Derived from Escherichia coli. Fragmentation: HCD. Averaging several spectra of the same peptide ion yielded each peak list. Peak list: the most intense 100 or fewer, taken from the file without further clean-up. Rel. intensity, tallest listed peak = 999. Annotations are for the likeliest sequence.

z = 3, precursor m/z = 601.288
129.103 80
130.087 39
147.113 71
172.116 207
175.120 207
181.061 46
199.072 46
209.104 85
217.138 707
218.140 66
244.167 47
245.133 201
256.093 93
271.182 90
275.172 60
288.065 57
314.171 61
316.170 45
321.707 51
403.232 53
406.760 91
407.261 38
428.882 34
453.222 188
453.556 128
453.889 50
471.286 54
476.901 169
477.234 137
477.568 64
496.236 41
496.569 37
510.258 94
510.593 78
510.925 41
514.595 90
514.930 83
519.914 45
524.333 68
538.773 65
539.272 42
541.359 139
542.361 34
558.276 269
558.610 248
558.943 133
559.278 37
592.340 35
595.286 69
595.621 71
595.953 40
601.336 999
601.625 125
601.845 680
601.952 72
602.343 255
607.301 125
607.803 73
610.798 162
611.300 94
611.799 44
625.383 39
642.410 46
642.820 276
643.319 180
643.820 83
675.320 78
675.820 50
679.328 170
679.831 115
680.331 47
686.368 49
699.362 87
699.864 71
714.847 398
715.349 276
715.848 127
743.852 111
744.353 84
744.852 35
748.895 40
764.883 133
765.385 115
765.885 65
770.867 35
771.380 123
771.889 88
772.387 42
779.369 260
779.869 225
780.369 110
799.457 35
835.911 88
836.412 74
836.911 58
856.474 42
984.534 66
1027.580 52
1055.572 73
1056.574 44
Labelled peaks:
y_1: 175.12
a_2: 217.14
a_2 iso1: 218.14
b_2: 245.13
y_4^2+: 271.18
b_3: 316.17
y_5^2+: 321.71
y_7^2+: 406.76
y_7^2+ iso1: 407.26
y_8^2+: 471.29
y_10^3+: 496.24
y_10^3+ iso1: 496.57
y_11^3+: 519.91
y_4-17: 524.33
y_4: 541.36
y_4 iso1: 542.36
parent-18^3+: 595.29
parent-18^3+ iso1: 595.62
parent-18^3+ iso2: 595.95
y_5-17: 625.38
y_5: 642.41
y_9^2+: 675.32
y_9^2+ iso1: 675.82
y_10^2+: 743.85
y_10^2+ iso1: 744.35
y_10^2+ iso2: 744.85
y_11^2+: 779.37
y_11^2+ iso1: 779.87
y_11^2+ iso2: 780.37
y_12^2+: 835.91
y_12^2+ iso1: 836.41
y_12^2+ iso2: 836.91
Match: MLAHC[Glutathione]EAVTPIRR (99%)
Modified residues: glutathionylation on C5 | Calculated monoisotopic mass: 1800.8433 Da | Explained intensity: 29%